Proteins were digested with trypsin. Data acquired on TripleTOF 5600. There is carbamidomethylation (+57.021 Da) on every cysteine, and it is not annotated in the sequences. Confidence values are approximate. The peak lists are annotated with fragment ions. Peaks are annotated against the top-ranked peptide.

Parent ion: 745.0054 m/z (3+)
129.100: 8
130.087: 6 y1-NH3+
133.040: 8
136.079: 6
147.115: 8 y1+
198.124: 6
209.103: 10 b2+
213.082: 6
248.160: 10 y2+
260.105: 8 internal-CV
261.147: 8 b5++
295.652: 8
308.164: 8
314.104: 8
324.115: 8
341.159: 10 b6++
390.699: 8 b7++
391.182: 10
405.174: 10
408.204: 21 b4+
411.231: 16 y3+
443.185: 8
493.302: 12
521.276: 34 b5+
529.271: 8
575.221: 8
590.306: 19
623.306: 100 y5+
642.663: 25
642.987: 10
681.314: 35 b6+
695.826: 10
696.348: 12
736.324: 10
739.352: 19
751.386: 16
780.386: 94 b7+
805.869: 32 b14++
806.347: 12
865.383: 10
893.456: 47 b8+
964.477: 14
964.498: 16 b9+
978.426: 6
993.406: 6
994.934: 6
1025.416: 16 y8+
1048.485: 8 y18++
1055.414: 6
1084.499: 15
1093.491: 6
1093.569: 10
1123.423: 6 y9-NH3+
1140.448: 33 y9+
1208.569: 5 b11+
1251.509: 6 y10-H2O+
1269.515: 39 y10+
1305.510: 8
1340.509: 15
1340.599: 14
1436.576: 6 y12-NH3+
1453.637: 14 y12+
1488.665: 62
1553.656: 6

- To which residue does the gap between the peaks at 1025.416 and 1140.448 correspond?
  The gap is 115.032, which matches aspartate (D), residue mass 115.027.

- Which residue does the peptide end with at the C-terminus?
  K, lysine.

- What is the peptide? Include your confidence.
  * HAAQLCVLAEDCNQPDYTK 0.99